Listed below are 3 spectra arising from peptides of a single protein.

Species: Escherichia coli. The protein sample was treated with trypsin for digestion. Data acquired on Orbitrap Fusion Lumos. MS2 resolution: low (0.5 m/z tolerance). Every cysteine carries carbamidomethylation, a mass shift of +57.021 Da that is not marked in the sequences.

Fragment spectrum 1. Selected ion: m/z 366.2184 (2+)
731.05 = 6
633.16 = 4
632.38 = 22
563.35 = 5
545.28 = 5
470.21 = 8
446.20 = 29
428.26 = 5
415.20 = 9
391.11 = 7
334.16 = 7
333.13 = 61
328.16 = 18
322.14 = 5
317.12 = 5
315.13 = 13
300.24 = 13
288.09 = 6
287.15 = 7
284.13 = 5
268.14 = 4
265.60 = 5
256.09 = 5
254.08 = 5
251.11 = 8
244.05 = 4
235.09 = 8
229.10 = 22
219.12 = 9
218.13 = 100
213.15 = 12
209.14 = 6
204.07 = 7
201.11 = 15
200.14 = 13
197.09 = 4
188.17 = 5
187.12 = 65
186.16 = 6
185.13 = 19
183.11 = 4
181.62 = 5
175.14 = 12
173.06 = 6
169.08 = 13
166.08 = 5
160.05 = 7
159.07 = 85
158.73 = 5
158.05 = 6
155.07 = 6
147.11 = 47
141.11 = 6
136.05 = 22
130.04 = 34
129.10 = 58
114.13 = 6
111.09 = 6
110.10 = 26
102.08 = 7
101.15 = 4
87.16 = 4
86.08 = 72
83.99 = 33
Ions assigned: 147.11 y1 +K, 218.13 y2 +A, 333.13 y3 +D, 446.20 y4 +I, 545.28 y5 +V, 632.38 y6 +S, 187.12 b2 +VS, 129.10 y1-H2O, 200.14 y2-H2O, 201.11 y2-NH3, 315.13 y3-H2O, 428.26 y4-H2O, 169.08 b2-H2O, 268.14 b3-H2O, 159.07 a2, 86.08 imm(L/I)
Putative peptide: VSVIDAK (almost certain)

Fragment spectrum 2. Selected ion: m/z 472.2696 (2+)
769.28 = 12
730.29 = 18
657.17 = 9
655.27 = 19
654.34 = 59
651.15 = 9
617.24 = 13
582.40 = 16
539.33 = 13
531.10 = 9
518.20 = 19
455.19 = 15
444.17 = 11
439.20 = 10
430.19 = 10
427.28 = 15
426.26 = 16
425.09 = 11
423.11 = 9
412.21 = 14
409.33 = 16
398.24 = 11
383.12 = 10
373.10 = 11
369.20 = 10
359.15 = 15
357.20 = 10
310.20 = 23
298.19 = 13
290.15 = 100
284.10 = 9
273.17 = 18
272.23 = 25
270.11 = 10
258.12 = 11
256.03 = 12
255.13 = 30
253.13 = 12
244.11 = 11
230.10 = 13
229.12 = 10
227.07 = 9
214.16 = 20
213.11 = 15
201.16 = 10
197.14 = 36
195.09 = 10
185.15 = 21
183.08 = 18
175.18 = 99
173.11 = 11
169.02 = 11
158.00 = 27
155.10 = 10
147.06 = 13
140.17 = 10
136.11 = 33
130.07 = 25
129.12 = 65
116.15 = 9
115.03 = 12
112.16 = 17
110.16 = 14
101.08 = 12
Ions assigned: 175.18 y1 +R, 290.15 y2 +D, 518.20 y4 +LD, 617.24 y5 +V, 730.29 y6 +L, 214.16 b2 +GR, 426.26 b4 +LV, 539.33 b5 +L, 654.34 b6 +D, 197.14 b2-NH3, 310.20 b3-NH3, 655.27 b6 iso1
Putative peptide: GRLVLDDR (almost certain)

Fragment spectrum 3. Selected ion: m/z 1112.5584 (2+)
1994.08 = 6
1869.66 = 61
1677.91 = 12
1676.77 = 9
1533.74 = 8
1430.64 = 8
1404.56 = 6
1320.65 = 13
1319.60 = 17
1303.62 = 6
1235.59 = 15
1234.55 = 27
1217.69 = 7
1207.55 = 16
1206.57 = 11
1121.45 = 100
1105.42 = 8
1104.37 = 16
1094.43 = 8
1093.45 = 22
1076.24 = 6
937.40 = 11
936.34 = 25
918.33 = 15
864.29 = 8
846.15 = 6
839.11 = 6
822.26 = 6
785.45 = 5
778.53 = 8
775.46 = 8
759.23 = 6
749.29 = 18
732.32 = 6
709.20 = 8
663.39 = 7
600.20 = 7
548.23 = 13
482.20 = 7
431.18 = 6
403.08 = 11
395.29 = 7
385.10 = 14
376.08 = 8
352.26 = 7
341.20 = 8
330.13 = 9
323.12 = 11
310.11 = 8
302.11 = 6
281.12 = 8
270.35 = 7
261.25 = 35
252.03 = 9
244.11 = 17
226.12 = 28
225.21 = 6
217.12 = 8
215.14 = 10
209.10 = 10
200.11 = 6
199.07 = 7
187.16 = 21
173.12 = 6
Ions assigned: 261.25 y2 +NK, 376.08 y3 +D, 548.23 y5 +TA, 663.39 y6 +D, 1404.56 y13, 846.15 y16 2+ +TNA, 749.29 b6, 1121.45 b10, 1234.55 b11 +L, 1676.77 b15, 839.11 b15 2+, 244.11 y2-NH3, 759.23 y7-NH3, 252.03 b2-H2O, 732.32 b6-NH3, 918.33 b8-NH3, 1430.64 b13-H2O, 1093.45 a10, 1206.57 a11, 1319.60 a12, 1533.74 a14, 1235.59 b11 iso1
Putative peptide: RLYTTNADGELITIDTADNK (almost certain)

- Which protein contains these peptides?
  Uncharacterized protein YncE (yncE, Q8X9X2).

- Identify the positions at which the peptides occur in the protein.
  GRLVLDDR (125-132), RLYTTNADGELITIDTADNK (198-217), VSVIDAK (296-302).

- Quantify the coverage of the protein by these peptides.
  The peptides include 35 of the 353 residues of the protein (10%).